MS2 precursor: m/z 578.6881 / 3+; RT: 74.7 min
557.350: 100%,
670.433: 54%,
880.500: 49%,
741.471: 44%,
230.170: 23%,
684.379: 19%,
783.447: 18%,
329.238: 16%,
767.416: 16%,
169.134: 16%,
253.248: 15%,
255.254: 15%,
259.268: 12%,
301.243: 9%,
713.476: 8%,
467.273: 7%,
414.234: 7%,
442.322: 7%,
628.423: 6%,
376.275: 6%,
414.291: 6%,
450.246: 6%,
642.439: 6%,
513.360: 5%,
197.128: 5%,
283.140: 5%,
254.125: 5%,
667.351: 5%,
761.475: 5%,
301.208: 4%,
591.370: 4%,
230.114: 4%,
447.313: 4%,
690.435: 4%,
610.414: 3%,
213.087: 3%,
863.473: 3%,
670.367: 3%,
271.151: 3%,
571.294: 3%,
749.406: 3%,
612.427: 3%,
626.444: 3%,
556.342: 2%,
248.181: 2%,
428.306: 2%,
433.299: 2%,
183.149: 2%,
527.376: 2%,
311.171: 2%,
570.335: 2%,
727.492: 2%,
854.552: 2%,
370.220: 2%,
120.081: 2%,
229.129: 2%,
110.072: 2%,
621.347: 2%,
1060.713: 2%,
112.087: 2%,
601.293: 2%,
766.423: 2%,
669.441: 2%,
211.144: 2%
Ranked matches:
1) [+229.1629]-VLDLAIPVNRPGQL: 0.50
2) [+229.1629]-VLDLAIPVNRPGQI: 0.50
Mass alone cannot separate the I and L versions.
Precursor neutral mass: 1733.042 Da
Ion assignments (first sequence): imm(R-NH3) 112.087, PV-CO internal 169.134, IP-CO internal 183.149, PV internal 197.128, IP internal 211.144, whole tag 230.170, NR internal 271.151, PGQ internal 283.140, a1+ 301.243, PVN internal 311.171, b1+ 329.238, VNR internal 370.220, y4+ 414.234, b2+ 442.322, PVNR internal 467.273, b3+ 557.350, y5+ 570.335, PVNRPG internal 621.347, a4+ 642.439, y6-NH3+ 667.351, b4+ 670.433, y6+ 684.379, a5+ 713.476, b5+ 741.471, y7-NH3+ 766.423, y7+ 783.447, b6+ 854.552, y8-NH3+ 863.473, y8+ 880.500

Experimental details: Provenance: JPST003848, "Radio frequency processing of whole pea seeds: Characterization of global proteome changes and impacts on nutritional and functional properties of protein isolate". Species: Lathyrus oleraceus subsp. oleraceus. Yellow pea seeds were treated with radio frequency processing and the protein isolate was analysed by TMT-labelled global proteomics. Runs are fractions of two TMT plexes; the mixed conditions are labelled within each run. Sample conditions: material: seed protein isolate. The peptides come from proteins digested with trypsin. MS/MS acquired on Q Exactive.